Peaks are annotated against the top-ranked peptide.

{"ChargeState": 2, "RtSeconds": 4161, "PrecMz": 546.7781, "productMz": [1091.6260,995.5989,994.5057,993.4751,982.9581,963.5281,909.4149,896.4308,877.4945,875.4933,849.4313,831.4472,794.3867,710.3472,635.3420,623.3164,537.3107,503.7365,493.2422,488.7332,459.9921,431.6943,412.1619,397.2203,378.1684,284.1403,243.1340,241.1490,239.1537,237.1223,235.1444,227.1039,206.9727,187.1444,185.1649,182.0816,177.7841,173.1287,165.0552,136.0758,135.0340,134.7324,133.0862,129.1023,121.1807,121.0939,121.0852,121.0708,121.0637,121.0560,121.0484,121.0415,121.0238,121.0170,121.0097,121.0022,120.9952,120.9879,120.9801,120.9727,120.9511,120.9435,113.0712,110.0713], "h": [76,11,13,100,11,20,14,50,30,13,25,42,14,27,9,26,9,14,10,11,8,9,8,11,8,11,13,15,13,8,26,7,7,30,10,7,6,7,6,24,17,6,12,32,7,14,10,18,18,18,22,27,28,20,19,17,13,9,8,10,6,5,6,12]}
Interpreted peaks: 397.2203 [y(3)], 623.3164 [y(5)], 710.3472 [y(6)], 896.4308 [y(7)], 993.4751 [y(8)], 243.1340 [y(2)-NH3], 488.7332 [y(8)-NH3^2], 110.0713 [Imm-H]
Assignment: VPWSPEHQL (0.99)
PTMs: none; Precursor error: +1.5 ppm; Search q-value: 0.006; Protein match: Amine oxidase [copper-containing] 3 (AOC3, Q16853); Residues: 551-559

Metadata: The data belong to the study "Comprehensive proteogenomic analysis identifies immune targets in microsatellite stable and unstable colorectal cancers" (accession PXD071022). Taxonomy: Homo sapiens. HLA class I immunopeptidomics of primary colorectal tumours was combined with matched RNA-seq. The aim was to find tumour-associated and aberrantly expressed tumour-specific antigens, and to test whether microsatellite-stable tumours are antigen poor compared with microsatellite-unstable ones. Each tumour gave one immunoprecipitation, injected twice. Was there a digestion step? No, the peptides were measured without protease treatment. Instrument = Orbitrap Ascend.